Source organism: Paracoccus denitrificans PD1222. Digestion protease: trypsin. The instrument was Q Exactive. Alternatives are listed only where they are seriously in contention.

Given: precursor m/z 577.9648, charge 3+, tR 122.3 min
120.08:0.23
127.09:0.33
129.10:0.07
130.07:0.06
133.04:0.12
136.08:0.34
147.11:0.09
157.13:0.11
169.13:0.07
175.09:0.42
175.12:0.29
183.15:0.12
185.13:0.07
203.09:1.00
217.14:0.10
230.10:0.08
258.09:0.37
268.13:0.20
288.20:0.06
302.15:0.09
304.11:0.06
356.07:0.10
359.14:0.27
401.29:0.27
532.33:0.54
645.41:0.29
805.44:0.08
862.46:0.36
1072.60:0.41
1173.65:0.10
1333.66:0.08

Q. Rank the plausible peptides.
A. {"AMVPC[Carbamidomethyl]TPLGC[Carbamidomethyl]LMLLR": "near certain"}

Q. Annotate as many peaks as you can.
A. 175.12 [y1+], 288.20 [y2+], 401.29 [y3+], 532.33 [y4+], 645.41 [y5+], 805.44 [y6+], 862.46 [y7+], 1072.60 [y9+], 1173.65 [y10+], 203.09 [b2+], 302.15 [b3+], 175.09 [a2+], 230.10 [PC[Carbamidomethyl]-CO internal], 258.09 [PC[Carbamidomethyl] internal], 359.14 [PC[Carbamidomethyl]T internal], 133.04 [C(cam) immonium]

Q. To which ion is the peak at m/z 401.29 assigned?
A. Peak at m/z 401.29, assigned y3+: the last 3 residues (LLR), charge 1+.

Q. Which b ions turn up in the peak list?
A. b2 and b3.

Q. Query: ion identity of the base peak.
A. The peak at m/z 203.09 comes from b2+, that is, the first 2 residues (AM), charge 1+.